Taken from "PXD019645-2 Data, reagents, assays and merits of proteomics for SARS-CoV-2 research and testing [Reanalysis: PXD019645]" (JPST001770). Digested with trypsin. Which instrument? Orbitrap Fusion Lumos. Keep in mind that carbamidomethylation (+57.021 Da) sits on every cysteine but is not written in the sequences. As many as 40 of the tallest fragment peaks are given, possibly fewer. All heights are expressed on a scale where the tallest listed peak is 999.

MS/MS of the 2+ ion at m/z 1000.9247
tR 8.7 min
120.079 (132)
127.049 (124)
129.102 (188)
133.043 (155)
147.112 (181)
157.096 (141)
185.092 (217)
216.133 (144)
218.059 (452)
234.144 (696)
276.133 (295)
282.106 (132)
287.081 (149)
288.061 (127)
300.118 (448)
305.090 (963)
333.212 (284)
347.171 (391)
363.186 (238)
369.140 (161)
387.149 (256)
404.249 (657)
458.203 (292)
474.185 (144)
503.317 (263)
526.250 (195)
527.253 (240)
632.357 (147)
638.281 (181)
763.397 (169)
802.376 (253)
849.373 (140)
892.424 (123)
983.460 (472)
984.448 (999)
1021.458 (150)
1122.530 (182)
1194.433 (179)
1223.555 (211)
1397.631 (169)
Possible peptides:
#1 CGSPSDSSTTEEMEVAVSK (99%)
PTMs: only the fixed ones | Theoretical neutral mass: 1999.8351 Da | Explained intensity: 56% | Bond coverage: 11 of 18 | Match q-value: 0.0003 | Observed mass: 1999.835 Da
Fragment assignments: 147.112 = y1, 234.144 = y2, 333.212 = y3, 404.249 = y4, 503.317 = y5, 632.357 = y6, 763.397 = y7, 1122.530 = y10, 1397.631 = y13, 218.059 = b2, 305.090 = b3, 129.102 = y1-18, 216.133 = y2-18, 287.081 = b3-18, 133.043 = a1, 157.096 = internal SP-28, 185.092 = internal SP, 282.106 = internal PSD-18, 300.118 = internal PSD, 387.149 = internal SPSD, 474.185 = internal PSDSS